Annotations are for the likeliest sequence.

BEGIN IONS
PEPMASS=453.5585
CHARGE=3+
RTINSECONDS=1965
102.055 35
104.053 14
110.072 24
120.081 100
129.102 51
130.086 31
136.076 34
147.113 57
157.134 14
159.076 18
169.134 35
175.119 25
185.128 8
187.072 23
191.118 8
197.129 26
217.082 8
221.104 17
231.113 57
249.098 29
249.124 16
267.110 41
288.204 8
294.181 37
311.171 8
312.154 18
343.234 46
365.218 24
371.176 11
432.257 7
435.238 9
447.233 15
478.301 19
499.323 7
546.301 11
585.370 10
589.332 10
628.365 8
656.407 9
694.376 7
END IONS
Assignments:
a1	102.055
imm(H)	110.072
imm(F)	120.081
y1-H2O	129.102
y1-NH3	130.086
y1	147.113
int. LA-CO	157.134
int. PV-CO	169.134
int. LA	185.128
int. PV	197.129
int. SE	217.082
b2-H2O	249.098
b2	267.110
y2	294.181
int. PVD	312.154
y3	365.218
y4	478.301
y5-H2O	589.332
y6	694.376
Candidate: EHPVDSSELAFK - very strong, 99%
Mods: none
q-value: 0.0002
Source protein: Elongation factor G (TPE_1984, S6A120)
Residues: 563-574
Measured neutral mass: 1357.654 Da
Order not shown by the fragments: E1-H2, P3-S6, S7-E8

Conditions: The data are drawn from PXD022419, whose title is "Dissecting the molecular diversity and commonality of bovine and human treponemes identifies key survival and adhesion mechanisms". Conditions of this sample: organism: Treponema pedis; material: cell pellet. Proteins were proteolysed with trypsin. Mass spectrometer used: Q Exactive.